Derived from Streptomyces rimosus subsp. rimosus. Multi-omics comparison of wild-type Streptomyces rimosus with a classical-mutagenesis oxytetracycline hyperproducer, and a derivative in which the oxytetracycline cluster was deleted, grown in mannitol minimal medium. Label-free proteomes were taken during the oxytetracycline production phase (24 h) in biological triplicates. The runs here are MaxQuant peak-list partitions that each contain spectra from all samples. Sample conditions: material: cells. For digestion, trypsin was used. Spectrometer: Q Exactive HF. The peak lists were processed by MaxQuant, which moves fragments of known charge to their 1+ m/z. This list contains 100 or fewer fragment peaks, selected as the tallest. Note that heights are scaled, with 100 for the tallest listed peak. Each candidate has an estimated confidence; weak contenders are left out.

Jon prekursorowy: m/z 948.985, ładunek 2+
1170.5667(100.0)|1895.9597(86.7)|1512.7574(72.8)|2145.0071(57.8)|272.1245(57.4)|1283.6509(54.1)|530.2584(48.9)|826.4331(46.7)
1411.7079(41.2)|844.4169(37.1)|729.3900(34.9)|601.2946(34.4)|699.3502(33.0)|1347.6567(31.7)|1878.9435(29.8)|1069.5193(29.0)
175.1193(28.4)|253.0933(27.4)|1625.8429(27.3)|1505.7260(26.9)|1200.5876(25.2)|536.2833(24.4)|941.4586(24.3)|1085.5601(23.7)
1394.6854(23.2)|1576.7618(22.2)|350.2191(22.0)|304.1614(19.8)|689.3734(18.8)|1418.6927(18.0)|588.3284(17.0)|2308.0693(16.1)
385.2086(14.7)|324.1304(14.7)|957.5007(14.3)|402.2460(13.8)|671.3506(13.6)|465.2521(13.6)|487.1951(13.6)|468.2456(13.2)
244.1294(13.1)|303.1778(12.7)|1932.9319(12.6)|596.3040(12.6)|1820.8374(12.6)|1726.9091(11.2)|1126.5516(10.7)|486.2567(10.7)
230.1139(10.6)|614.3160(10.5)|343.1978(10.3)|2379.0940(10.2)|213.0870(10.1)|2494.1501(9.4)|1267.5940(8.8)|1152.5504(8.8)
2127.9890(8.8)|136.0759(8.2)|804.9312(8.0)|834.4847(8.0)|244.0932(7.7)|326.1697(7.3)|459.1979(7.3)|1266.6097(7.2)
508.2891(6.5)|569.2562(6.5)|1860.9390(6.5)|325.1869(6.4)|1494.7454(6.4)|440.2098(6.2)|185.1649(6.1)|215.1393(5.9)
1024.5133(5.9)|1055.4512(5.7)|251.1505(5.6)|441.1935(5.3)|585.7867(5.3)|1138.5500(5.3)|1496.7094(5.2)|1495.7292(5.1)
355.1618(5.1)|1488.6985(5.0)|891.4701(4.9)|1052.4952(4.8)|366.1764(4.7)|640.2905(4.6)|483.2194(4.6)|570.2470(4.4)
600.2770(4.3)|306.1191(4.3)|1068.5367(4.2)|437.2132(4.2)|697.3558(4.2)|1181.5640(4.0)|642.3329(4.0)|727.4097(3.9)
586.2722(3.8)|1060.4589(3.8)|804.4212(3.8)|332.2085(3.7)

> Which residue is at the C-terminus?
R (arginine).

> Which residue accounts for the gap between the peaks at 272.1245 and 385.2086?
Difference 113.0841, in line with leucine or isoleucine (L/I) (residue mass 113.0841).

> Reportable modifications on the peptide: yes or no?
None.

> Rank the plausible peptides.
DGVLTQITQDHTWVQR (almost certain)

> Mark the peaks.
ion	m/z
y1	175.12
int LT	215.14
int TQ	230.11
int QD	244.09
a3	244.13
int DH	253.09
b3	272.12
y2	303.18
int LTQ-H2O	325.19
int LTQ	343.20
b4	385.21
y3	402.25
b5-H2O	468.25
b5	486.26
y9²⁺	585.79
y4	588.33
b6-H2O	596.30
b6	614.32
y10²⁺	642.33
y5	689.37
y11-H2O²⁺	697.36
y13-H2O²⁺	804.42
y6	826.43
y15²⁺	891.47
y7	941.46
y8-NH3	1052.50
y8	1069.52
y9-H2O	1152.55
y9	1170.57
y10	1283.65
y11-NH3	1394.69
y11	1411.71
y12-H2O	1494.75
b13	1495.73
y12	1512.76
y13	1625.84

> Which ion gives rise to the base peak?
m/z 1170.5667 is labelled y9, which refers to the last 9 residues (TQDHTWVQR), charge 1+.

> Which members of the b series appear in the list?
b3, b4, b5, b6 and b13.